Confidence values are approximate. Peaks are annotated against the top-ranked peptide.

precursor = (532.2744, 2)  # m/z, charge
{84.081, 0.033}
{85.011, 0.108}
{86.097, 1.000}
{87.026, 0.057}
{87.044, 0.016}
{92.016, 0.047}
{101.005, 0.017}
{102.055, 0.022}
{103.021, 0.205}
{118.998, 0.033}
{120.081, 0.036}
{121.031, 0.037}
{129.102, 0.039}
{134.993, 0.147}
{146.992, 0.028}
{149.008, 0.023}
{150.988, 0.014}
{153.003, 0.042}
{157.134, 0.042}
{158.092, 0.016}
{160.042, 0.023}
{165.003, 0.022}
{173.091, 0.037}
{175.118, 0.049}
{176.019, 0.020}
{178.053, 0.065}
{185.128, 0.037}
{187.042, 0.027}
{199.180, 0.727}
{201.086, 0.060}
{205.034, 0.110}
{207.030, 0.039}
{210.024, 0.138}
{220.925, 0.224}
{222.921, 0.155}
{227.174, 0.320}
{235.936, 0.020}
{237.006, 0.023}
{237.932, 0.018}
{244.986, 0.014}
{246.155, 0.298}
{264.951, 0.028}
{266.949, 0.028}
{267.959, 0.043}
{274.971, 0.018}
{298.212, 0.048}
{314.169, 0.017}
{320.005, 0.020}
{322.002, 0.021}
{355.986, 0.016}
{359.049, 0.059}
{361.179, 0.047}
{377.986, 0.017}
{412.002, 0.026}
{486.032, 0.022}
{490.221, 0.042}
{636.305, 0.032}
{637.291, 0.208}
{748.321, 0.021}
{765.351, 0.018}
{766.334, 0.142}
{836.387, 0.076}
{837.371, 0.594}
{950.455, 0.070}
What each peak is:
- 175.12: y1+
- 246.16: y2+
- 361.18: y3+
- 490.22: y4+
- 637.29: y5+
- 766.33: y6+
- 837.37: y7+
- 950.46: y8+
- 227.17: b2+
- 298.21: b3+
- 158.09: y1-NH3+
- 748.32: y6-H2O+
- 199.18: a2+
- 157.13: internal LA-CO
- 173.09: internal AE-CO
- 185.13: internal LA
- 201.09: internal AE
- 314.17: internal LAE
- 86.10: imm L/I
- 102.06: imm E
- 120.08: imm F
Potential peptides:
  LLAEFEN[Deamidated]AR	very high, 99%
Mods: deamidation on N7
Chemical formula: C47H74N12O16
Calculated monoisotopic mass: 1062.5346 Da
Matched intensity: 64%
Backbone bonds with an ion: 8 of 8
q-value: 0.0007
Order taken from the database: none

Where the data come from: The material is from Arabidopsis thaliana. Enzymatic digestion was performed using trypsin. The instrument in this experiment was Q Exactive.